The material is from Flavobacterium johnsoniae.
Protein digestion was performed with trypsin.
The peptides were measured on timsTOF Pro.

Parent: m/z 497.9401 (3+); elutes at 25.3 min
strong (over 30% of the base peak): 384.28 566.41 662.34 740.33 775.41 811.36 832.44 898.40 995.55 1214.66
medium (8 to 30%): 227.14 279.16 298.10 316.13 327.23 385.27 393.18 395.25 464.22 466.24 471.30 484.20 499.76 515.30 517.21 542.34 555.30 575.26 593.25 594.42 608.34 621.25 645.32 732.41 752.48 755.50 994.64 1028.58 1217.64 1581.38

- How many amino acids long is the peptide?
  Peptide length = 13 residues.

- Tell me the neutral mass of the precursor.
  A neutral mass of 1490.798 Da follows from (m/z − 1.00728) × 3.

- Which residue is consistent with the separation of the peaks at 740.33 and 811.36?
  A gap of 71.03 fits alanine (A), residue mass 71.04.

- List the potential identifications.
  * RVKPISAFEADMK | 99%

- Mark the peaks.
  393.18 y3 | 464.22 y4 | 593.25 y5 | 740.33 y6 | 811.36 y7 | 898.40 y8 | 384.28 b3 | 594.42 b5 | 752.48 b7 | 1028.58 b9 | 1214.66 b11 | 575.26 y5-H2O | 566.41 a5 | 645.32 internal PISAFE

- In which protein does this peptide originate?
  Basic amino acid/polyamine antiporter, APA family (SAMN05444388_11360, A0A1M5U9L9), residues 5 to 17.

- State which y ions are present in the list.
  y3, y4, y5, y6, y7 and y8.

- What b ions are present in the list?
  b3, b5, b7, b9 and b11.